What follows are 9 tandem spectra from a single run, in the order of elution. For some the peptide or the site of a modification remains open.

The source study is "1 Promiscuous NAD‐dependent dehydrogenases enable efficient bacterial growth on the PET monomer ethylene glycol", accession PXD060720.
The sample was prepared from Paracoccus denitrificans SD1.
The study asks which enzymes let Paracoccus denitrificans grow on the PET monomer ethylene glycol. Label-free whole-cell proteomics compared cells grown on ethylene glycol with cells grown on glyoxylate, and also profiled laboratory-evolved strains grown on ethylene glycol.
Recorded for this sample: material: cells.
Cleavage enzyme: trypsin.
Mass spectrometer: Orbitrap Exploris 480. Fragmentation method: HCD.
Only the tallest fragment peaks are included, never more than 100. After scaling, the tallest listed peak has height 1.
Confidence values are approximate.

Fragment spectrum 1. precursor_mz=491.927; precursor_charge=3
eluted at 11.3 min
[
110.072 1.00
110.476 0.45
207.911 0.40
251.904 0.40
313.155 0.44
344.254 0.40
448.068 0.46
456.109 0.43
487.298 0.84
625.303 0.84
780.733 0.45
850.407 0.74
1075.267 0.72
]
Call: GGGARPEPQHVVNR
Chance of being right: 0.60
Runners-up: something else - 0.40
Assignments:
mz,ion
487.298,y4
625.303,b7
313.155,b7 2+
850.407,b9 +PQ
110.072,Imm-H

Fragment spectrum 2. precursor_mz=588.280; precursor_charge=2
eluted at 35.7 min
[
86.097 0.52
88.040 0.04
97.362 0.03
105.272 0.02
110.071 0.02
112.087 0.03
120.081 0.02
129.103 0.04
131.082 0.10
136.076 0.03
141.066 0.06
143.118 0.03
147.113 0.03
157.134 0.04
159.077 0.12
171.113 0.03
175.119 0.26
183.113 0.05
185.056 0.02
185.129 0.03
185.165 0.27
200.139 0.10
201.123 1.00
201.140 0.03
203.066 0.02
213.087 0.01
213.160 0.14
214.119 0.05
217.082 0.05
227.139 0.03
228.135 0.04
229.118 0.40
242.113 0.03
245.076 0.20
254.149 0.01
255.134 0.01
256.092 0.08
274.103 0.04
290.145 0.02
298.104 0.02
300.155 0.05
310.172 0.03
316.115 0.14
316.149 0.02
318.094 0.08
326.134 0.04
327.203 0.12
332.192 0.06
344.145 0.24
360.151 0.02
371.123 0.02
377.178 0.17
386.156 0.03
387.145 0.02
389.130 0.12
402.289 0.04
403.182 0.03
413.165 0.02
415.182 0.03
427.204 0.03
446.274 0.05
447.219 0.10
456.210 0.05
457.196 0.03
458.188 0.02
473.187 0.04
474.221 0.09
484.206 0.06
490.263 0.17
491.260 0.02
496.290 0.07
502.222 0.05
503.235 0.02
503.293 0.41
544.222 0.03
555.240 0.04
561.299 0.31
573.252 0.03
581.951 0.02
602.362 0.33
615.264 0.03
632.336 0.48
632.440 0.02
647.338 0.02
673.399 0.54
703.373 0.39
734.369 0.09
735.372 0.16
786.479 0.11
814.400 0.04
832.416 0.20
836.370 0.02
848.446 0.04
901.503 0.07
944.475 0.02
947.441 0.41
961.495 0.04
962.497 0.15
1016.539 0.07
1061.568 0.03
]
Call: DLDEAAALSDR
Chance of being right: 0.99
Runners-up: none
Formula: C47H78N14O21
Protein's organism: Paracoccus denitrificans
Residues whose order the peaks leave open: D1-L2
Assignments:
mz,ion
175.119,y1 +R
290.145,y2 +D
377.178,y3 +S
490.263,y4 +L
561.299,y5 +A
632.336,y6 +A
703.373,y7 +A
832.416,y8 +E
947.441,y9 +D
474.221,y9 2+
229.118,b2 +DL
344.145,b3 +D
473.187,b4 +E
544.222,b5 +A
615.264,b6 +A
360.151,y3-NH3
814.400,y8-H2O
326.134,b3-H2O
88.040,a1
201.123,a2
316.149,a3
157.134,int(AL-CO)
185.056,int(SD-H2O)
185.129,int(AL)
203.066,int(SD)
214.119,int(AAA)
217.082,int(DE-CO)
245.076,int(DE)
298.104,int(DEA-H2O)
316.115,int(DEA)
327.203,int(AAAL)
86.097,Imm-L/I
112.087,Imm-R-NH3
Likely also present: ASDDLAVGGTLR/2 at m/z 587.81, with b2 159.077, b3 274.103, b4 389.130, y4 446.274, y5 503.293, b6 573.252, y6 602.362, y7 673.399, y8 786.479, y10 1016.539

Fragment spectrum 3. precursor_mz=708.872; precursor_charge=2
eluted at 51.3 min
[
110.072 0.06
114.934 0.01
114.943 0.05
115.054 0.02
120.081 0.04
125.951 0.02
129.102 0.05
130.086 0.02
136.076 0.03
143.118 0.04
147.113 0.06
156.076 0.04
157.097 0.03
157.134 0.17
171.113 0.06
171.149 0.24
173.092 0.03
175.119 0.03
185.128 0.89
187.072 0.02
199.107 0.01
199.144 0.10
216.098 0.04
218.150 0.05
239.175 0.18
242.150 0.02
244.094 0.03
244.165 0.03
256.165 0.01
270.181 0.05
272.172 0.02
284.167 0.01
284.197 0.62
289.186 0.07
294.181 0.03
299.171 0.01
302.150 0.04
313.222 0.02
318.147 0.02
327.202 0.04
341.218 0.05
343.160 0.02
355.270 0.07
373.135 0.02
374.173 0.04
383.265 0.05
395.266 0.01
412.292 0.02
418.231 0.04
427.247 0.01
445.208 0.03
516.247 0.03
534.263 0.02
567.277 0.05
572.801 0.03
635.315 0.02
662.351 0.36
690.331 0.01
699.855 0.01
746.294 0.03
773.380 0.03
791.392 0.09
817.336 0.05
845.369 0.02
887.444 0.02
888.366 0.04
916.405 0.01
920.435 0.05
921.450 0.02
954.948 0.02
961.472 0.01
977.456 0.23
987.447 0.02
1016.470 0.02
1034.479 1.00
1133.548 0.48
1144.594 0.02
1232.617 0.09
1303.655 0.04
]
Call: IAVVGGEEPFEAAK
Chance of being right: 0.99
Runners-up: none
Formula: C64H101N15O21
Protein's organism: Paracoccus denitrificans
Residues whose order the peaks leave open: P9-F10
Assignments:
mz,ion
147.113,y1 +K
218.150,y2 +A
289.186,y3 +A
418.231,y4 +E
662.351,y6 +PF
791.392,y7 +E
920.435,y8 +E
977.456,y9 +G
1034.479,y10 +G
1133.548,y11 +V
567.277,y11 2+
1232.617,y12 +V
1303.655,y13 +A
185.128,b2 +IA
284.197,b3 +V
383.265,b4 +V
129.102,y1-H2O
130.086,y1-NH3
773.380,y7-H2O
1016.470,y10-H2O
157.134,a2
355.270,a4
143.118,int(AV-CO)
157.097,int(VG)
171.113,int(AV)
171.149,int(VV-CO)
187.072,int(GE)
199.144,int(VV)
244.094,int(GGE)
256.165,int(VVG)
270.181,int(AVV)
327.202,int(AVVG)
343.160,int(VGGE)
373.135,int(GGEE)
374.173,int(EPF)
445.208,int(PFEA)
516.247,int(PFEAA)
120.081,Imm-F

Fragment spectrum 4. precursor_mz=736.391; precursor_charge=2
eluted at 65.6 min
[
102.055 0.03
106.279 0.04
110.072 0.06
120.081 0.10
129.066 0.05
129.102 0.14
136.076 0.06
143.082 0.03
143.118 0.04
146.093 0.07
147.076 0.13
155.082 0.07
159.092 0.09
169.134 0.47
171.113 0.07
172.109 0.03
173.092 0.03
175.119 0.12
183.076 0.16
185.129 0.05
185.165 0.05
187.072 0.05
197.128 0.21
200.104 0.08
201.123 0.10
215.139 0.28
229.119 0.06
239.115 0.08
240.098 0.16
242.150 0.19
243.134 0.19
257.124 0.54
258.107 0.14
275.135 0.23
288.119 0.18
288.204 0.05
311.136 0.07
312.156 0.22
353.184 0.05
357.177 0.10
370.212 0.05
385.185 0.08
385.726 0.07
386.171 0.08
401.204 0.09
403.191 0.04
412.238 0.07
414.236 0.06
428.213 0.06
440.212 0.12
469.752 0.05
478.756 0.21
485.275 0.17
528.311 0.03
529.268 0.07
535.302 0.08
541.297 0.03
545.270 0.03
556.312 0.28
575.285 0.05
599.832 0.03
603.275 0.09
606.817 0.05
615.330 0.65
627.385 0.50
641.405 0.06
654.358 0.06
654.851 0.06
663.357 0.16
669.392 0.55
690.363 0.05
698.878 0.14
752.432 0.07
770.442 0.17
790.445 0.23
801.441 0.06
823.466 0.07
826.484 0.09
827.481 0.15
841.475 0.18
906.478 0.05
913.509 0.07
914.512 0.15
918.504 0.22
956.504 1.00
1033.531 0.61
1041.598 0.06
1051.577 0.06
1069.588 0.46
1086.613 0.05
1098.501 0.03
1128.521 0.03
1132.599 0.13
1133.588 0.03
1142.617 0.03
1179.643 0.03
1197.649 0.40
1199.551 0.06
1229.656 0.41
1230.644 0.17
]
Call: KGDLAALTADLQQAG
Chance of being right: 0.99
Runners-up: none
Formula: C62H106N18O23
Protein's organism: Paracoccus denitrificans
Residues whose order the peaks leave open: K1-L4
Assignments:
mz,ion
147.076,y2 +AG
275.135,y3 +Q
403.191,y4 +Q
414.236,b4
485.275,b5 +A
556.312,b6 +A
669.392,b7 +L
770.442,b8 +T
385.726,b8 2+
841.475,b9 +A
956.504,b10 +D
478.756,b10 2+
1069.588,b11 +L
535.302,b11 2+
1197.649,b12 +Q
663.357,b13 2+ +Q
698.878,b14 2+ +A
129.066,y2-H2O
257.124,y3-H2O
258.107,y3-NH3
385.185,y4-H2O
386.171,y4-NH3
752.432,b8-H2O
823.466,b9-H2O
412.238,b9-H2O 2+
469.752,b10-H2O 2+
1051.577,b11-H2O
1179.643,b12-H2O
654.358,b13-H2O 2+
654.851,b13-NH3 2+
690.363,b14-NH3 2+
528.311,a6
1041.598,a11
288.119,int(TAD)
357.177,int(DLQ)
370.212,int(LQQ)
401.204,int(LTAD)
428.213,int(ADLQ)

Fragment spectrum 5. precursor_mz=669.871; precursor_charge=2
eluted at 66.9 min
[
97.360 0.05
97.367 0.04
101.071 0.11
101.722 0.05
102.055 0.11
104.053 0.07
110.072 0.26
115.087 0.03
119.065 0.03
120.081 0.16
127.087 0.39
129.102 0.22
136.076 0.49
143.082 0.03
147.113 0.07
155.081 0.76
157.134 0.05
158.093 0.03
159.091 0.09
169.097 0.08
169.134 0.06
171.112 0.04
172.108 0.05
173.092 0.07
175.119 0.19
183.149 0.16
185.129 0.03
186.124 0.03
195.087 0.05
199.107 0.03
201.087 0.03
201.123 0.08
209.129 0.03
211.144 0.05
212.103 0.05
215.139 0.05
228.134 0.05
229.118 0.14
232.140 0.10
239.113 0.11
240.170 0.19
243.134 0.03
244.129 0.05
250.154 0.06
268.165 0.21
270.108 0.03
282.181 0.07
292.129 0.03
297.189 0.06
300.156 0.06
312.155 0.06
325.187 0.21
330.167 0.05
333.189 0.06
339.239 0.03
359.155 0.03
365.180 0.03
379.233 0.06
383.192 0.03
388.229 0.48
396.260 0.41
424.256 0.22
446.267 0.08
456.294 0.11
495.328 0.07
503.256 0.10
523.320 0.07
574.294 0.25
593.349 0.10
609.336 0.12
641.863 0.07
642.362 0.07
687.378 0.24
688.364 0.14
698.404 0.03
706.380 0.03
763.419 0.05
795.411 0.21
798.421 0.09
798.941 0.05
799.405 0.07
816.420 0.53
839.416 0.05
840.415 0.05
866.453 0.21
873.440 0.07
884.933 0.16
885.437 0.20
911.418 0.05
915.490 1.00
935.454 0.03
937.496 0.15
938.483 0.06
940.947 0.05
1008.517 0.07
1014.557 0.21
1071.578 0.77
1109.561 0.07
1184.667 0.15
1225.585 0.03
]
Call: GPIGVVELADGVGR
Chance of being right: 0.99
Runners-up: none
Formula: C58H99N17O19
Protein's organism: Paracoccus denitrificans
Residues whose order the peaks leave open: G1-P2, G11-V12
Assignments:
mz,ion
175.119,y1 +R
232.140,y2 +G
388.229,y4 +GV
503.256,y5 +D
574.294,y6 +A
687.378,y7 +L
816.420,y8 +E
915.490,y9 +V
1014.557,y10 +V
1071.578,y11 +G
1184.667,y12 +I
155.081,b2 +GP
268.165,b3 +I
325.187,b4 +G
424.256,b5 +V
523.320,b6 +V
158.093,y1-NH3
250.154,b3-H2O
127.087,a2
240.170,a3
297.189,a4
396.260,a5
495.328,a6
157.134,int(LA-CO)
171.112,int(IG)
183.149,int(PI-CO)
185.129,int(LA)
201.123,int(VE-CO)
211.144,int(PI)
215.139,int(EL-CO)
229.118,int(VE)
243.134,int(EL)
300.156,int(LAD)
102.055,Imm-E

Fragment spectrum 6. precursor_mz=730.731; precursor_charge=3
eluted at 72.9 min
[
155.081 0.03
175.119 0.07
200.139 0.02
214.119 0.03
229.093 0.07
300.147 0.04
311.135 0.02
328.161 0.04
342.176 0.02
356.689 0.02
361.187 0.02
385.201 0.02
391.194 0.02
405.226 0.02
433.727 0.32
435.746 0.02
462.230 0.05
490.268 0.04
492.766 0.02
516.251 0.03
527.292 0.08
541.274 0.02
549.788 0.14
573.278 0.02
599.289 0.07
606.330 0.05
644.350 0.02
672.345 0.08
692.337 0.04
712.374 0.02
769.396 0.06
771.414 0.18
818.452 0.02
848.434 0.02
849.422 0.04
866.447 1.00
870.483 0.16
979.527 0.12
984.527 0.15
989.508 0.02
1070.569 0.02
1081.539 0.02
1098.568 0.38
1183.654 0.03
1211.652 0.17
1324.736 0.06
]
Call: (-17.03)-QVAPHGVVVNNLLPGIHATDR
Chance of being right: 0.99
Runners-up: none
Formula: C97H156N30O28
Protein's organism: Paracoccus denitrificans
Residues whose order the peaks leave open: Q1-H5, T19-D20
Assignments:
mz,ion
175.119,y1 +R
391.194,y3 +TD
462.230,y4 +A
599.289,y5 +H
300.147,y5 2+
712.374,y6 +I
356.689,y6 2+
769.396,y7 +G
385.201,y7 2+
866.447,y8 +P
433.727,y8 2+
979.527,y9 +L
490.268,y9 2+
516.251,b5
573.278,b6 +G
672.345,b7 +V
771.414,b8 +V
870.483,b9 +V
435.746,b9 2+
984.527,b10 +N
492.766,b10 2+
1098.568,b11 +N
549.788,b11 2+
1211.652,b12 +L
606.330,b12 2+
1324.736,b13 +L
848.434,y8-H2O
849.422,y8-NH3
361.187,b4-H2O
328.161,b7-NH3 2+
1081.539,b11-NH3
541.274,b11-NH3 2+
644.350,a7
1070.569,a11
1183.654,a12
155.081,int(PG)
214.119,int(VN)
229.093,int(NN)
342.176,int(NNL)
405.226,int(VAPH)

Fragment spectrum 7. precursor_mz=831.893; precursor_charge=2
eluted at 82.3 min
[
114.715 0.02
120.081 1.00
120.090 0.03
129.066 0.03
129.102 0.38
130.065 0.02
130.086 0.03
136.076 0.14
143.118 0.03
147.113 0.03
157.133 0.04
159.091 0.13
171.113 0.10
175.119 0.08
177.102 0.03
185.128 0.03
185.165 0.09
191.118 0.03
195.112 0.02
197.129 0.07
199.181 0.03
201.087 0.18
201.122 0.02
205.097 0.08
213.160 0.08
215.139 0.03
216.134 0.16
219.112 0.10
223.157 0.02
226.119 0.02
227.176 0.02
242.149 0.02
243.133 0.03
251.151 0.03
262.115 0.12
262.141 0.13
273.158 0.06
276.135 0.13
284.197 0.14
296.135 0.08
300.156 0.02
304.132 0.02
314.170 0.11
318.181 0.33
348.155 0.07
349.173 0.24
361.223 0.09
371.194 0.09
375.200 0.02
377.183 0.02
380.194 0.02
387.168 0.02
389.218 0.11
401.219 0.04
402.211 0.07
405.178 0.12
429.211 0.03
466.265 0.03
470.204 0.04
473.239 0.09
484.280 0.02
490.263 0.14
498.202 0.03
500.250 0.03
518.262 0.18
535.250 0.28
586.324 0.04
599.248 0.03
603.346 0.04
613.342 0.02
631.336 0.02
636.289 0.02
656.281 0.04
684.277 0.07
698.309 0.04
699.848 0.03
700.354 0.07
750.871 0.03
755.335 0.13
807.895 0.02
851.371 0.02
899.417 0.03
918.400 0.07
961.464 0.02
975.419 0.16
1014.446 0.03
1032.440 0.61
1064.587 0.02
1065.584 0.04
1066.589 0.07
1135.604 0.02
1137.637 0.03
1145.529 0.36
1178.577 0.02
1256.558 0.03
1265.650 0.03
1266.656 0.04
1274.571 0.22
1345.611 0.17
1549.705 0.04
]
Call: LGFAELGGYGYWSKD
Chance of being right: 0.99
Runners-up: none
Formula: C79H107N17O23
Protein's organism: Paracoccus denitrificans
Residues whose order the peaks leave open: K14-D15
Assignments:
mz,ion
262.141,y2 +KD
349.173,y3 +S
535.250,y4 +W
698.309,y5 +Y
755.335,y6 +G
918.400,y7 +Y
975.419,y8 +G
1032.440,y9 +G
1145.529,y10 +L
1274.571,y11 +E
1345.611,y12 +A
1549.705,y14 +GF
171.113,b2 +LG
318.181,b3 +F
389.218,b4 +A
518.262,b5 +E
631.336,b6 +L
1014.446,y9-H2O
1256.558,y11-H2O
500.250,b5-H2O
613.342,b6-H2O
143.118,a2
361.223,a4
490.263,a5
603.346,a6
177.102,int(GF-CO)
191.118,int(FA-CO)
201.087,int(AE)
205.097,int(GF)
215.139,int(EL-CO)
216.134,int(SK)
219.112,int(FA)
243.133,int(EL)
276.135,int(GFA)
300.156,int(ELG)
314.170,int(AEL)
348.155,int(FAE)
371.194,int(AELG)
402.211,int(WSK)
405.178,int(GFAE)
120.081,Imm-F
136.076,Imm-Y
159.091,Imm-W

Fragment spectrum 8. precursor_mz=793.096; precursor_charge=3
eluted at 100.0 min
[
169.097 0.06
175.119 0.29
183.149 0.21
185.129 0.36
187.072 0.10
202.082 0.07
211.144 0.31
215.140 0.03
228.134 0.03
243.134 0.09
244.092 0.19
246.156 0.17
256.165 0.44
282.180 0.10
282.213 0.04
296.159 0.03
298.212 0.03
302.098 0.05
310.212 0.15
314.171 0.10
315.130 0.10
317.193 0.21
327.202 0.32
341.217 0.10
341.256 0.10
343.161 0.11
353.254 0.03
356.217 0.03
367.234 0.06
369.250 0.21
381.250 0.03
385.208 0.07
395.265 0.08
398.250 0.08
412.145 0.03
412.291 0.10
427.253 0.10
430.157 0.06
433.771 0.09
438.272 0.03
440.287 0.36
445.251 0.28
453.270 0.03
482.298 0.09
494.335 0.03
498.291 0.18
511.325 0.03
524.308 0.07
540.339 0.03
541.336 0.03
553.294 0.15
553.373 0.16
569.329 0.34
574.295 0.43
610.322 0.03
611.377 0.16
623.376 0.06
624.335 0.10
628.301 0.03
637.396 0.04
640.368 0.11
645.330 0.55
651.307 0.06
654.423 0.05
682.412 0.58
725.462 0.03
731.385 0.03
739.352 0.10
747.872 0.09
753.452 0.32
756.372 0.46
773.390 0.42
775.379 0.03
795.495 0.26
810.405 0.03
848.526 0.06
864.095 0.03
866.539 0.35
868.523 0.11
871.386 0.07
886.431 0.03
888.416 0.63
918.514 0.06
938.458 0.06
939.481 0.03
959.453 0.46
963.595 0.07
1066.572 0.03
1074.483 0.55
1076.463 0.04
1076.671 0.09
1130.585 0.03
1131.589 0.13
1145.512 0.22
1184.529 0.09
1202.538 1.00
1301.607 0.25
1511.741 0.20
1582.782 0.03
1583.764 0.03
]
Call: IAALALEIAPLVGADADQAEQAAR
Chance of being right: 0.99
Runners-up: none
Formula: C103H173N29O35
Protein's organism: Paracoccus denitrificans
Residues whose order the peaks leave open: I1-A2
Assignments:
mz,ion
175.119,y1 +R
246.156,y2 +A
317.193,y3 +A
445.251,y4 +Q
574.295,y5 +E
645.330,y6 +A
773.390,y7 +Q
888.416,y8 +D
959.453,y9 +A
1074.483,y10 +D
1145.512,y11 +A
1202.538,y12 +G
1301.607,y13 +V
651.307,y13 2+
1511.741,y15 +PL
756.372,y15 2+
1582.782,y16 +A
185.129,b2 +IA
256.165,b3 +A
369.250,b4 +L
440.287,b5 +A
553.373,b6 +L
682.412,b7 +E
795.495,b8 +I
866.539,b9 +A
963.595,b10 +P
1076.671,b11 +L
628.301,y6-NH3
871.386,y8-NH3
1184.529,y12-H2O
848.526,b9-H2O
341.256,a4
412.291,a5
169.097,int(AP)
183.149,int(PL-CO)
187.072,int(AD)
211.144,int(PL)
215.140,int(LE-CO)
228.134,int(VGA)
243.134,int(LE)
244.092,int(DQ)
282.180,int(IAP)
296.159,int(ALE-H2O)
298.212,int(LAL)
302.098,int(DAD)
310.212,int(PLV)
314.171,int(ALE)
315.130,int(ADQ)
327.202,int(AALA)
341.217,int(LVGA)
343.161,int(VGAD)
356.217,int(LEI)
367.234,int(PLVG)
381.250,int(APLV)
395.265,int(IAPL)
427.253,int(LALE)
430.157,int(DADQ)
438.272,int(PLVGA)
553.294,int(PLVGAD)

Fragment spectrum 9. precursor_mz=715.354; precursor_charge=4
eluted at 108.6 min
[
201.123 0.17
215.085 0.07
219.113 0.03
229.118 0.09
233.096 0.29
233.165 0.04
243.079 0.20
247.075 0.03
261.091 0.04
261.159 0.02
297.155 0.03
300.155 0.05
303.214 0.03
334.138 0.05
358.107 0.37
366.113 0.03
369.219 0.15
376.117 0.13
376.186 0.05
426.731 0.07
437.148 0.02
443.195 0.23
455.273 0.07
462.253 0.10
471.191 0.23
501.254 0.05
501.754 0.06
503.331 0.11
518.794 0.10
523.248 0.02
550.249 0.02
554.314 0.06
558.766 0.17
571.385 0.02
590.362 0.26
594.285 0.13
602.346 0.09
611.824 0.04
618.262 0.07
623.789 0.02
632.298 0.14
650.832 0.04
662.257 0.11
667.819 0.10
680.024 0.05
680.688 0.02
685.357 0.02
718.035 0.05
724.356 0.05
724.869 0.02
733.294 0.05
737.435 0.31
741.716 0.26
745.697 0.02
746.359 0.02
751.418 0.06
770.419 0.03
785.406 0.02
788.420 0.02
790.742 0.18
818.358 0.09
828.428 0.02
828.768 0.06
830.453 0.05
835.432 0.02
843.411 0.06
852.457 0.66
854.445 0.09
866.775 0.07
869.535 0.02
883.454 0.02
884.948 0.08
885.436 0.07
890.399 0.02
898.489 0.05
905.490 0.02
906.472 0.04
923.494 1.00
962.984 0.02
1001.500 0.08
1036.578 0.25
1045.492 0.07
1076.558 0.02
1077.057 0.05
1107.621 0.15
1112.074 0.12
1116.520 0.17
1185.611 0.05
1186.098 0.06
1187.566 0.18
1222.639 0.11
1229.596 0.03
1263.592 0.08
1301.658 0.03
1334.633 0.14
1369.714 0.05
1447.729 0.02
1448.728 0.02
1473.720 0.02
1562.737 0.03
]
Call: EMDLFANLRPAQCFDALADFSSLKR
Chance of being right: 0.90
Runners-up: none
Protein's organism: Paracoccus denitrificans
Assignments:
mz,ion
303.214,y2 +KR
503.331,y4 +SL
590.362,y5 +S
737.435,y6 +F
369.219,y6 2+
852.457,y7 +D
426.731,y7 2+
923.494,y8 +A
462.253,y8 2+
1036.578,y9 +L
518.794,y9 2+
1107.621,y10 +A
554.314,y10 2+
1222.639,y11 +D
611.824,y11 2+
1369.714,y12 +F
685.357,y12 2+
884.948,y16 2+
962.984,y17 2+ +R
680.024,y18 3+ +L
1076.558,y19 2+ +N
718.035,y19 3+
1112.074,y20 2+ +A
741.716,y20 3+
1185.611,y21 2+ +F
790.742,y21 3+
828.428,y22 3+ +L
866.775,y23 3+ +D
261.091,b2 +EM
376.117,b3 +D
835.432,y7-NH3
905.490,y8-H2O
906.472,y8-NH3
243.079,b2-H2O
358.107,b3-H2O
471.191,b4-H2O
618.262,b5-H2O
233.096,a2
201.123,int(SL)
219.113,int(FA)
229.118,int(DL)
233.165,int(LF-CO)
247.075,int(MD)
261.159,int(LF)
297.155,int(PAQ)
300.155,int(DAL)
334.138,int(FDA)
366.113,int(CFD)
376.186,int(DLF)
437.148,int(CFDA)
455.273,int(ANLR)
662.257,int(PAQCFD)
1077.057,y19 2+ isotope